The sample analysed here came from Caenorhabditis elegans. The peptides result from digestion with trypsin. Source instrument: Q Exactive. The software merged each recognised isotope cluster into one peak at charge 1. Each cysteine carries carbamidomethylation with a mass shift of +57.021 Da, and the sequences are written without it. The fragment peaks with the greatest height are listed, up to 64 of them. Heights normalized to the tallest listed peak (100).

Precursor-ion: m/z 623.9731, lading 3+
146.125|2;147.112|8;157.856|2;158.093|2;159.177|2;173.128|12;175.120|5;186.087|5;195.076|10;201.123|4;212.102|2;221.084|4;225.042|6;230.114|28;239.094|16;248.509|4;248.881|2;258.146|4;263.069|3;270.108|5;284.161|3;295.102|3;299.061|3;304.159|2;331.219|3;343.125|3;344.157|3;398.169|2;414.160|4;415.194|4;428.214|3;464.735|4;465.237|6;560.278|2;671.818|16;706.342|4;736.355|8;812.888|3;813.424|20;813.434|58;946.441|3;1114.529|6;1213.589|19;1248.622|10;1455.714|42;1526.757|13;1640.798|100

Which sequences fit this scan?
{"TQNALEVGEN[Deamidated]GGAPAERR": 0.98}

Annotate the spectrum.
y16 1640.798
y8 813.434
y14 1455.714
b2 230.114
y12 1213.589
y13²⁺ 671.818
y15 1526.757
y11 1114.529
y1 175.120
NA internal 186.087
b4 415.194
y9²⁺ 464.735
b3 344.157
NALE internal 428.214
y2 331.219
b4-NH3 398.169
b2-H2O 212.102
y1-NH3 158.093

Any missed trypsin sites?
1 found, after R17.